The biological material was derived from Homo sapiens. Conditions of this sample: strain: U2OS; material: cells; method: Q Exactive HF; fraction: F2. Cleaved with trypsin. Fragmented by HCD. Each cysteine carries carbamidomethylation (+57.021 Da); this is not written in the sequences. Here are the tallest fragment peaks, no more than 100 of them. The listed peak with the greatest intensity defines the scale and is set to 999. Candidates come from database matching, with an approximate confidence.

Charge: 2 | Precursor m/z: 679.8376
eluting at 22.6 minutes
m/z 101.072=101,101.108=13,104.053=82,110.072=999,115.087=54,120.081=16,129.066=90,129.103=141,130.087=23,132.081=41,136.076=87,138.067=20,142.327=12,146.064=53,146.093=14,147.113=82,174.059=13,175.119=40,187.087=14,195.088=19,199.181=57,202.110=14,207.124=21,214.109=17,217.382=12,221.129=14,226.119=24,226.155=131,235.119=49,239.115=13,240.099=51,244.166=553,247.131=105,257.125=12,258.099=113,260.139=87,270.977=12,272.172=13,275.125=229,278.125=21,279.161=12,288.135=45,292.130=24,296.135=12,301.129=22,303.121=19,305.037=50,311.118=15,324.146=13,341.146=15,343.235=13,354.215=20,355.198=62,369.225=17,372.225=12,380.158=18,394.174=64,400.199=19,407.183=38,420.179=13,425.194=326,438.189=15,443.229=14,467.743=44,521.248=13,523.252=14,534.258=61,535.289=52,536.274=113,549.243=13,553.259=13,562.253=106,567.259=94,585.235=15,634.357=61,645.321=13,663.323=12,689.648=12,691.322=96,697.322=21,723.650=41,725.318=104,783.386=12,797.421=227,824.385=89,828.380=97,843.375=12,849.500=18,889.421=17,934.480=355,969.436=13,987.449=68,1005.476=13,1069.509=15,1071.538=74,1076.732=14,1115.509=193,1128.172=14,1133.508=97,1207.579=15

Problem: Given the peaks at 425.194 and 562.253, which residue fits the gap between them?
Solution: Gap: 137.059 | Match: histidine (H) | Residue mass: 137.059

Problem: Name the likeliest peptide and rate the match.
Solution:
#1 TWHHYVYQPK - 99%

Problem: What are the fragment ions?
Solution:
- 110.072: imm. H
- 244.166: y2
- 934.480: y7
- 425.194: b3
- 275.125: int HH
- 797.421: y6
- 1115.509: b8
- 129.103: y1-H2O
- 226.155: y2-H2O
- 536.274: y8^2
- 562.253: b4
- 247.131: int HH-CO
- 725.318: b5
- 101.072: imm. Q
- 824.385: b6
- 136.076: imm. Y
- 260.139: a2
- 147.113: y1
- 1071.538: y8
- 987.449: b7
- 355.198: y3-NH3
- 634.357: y5
- 534.258: a4
- 535.289: y4
- 288.135: b2
- 467.743: y7^2
- 407.183: b3-H2O
- 292.130: int YQ
- 226.119: int QP
- 130.087: y1-NH3
- 301.129: int HY
- 697.322: a5
- 354.215: y3-H2O
- 400.199: int HYV
- 438.189: int HHY
- 969.436: b7-H2O
- 324.146: int WH
- 101.108: imm. K
- 372.225: y3

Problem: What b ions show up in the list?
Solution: b2, b3, b4, b5, b6, b7 and b8.

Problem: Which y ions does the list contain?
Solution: y1, y2, y3, y4, y5, y6, y7 and y8.